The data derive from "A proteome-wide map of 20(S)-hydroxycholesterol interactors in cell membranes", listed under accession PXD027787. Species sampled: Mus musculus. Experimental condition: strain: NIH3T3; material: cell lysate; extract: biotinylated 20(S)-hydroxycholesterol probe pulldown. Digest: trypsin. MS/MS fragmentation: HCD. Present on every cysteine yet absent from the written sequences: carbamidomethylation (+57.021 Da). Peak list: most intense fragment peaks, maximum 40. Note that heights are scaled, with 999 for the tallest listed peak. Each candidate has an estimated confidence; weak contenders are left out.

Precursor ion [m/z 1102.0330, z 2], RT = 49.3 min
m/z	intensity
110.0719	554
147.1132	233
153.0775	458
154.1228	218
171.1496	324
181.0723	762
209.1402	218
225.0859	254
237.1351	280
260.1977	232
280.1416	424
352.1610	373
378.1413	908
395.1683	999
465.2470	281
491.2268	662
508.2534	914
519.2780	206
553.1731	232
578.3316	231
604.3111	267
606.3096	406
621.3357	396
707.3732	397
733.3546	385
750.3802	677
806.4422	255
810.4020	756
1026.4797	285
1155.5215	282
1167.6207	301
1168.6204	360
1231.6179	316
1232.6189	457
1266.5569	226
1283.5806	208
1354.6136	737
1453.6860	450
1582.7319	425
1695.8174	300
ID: (carb)-HVDLLEVAQETDGFSGSDLK - very likely
Chemical formula: C94H147N25O36
Monoisotopic mass: 2202.0441 Da
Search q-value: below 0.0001
Order not fixed by the main ion series: T11-D12, G13-F14, G16-D18
Fragment ions: 395.1683 is b3; 508.2534 is b4; 181.0723 is b1; 810.4020 is y8; 1354.6136 is y13; 750.3802 is b6; 110.0719 is imm(H); 153.0775 is a1; 1453.6860 is y14; 1582.7319 is y15; 280.1416 is b2; 606.3096 is y6; 621.3357 is b5; 1695.8174 is y16; 1026.4797 is y10; 1155.5215 is y11; 147.1132 is y1; 260.1977 is y2; 1266.5569 is y12-NH3; 1283.5806 is y12; 519.2780 is y5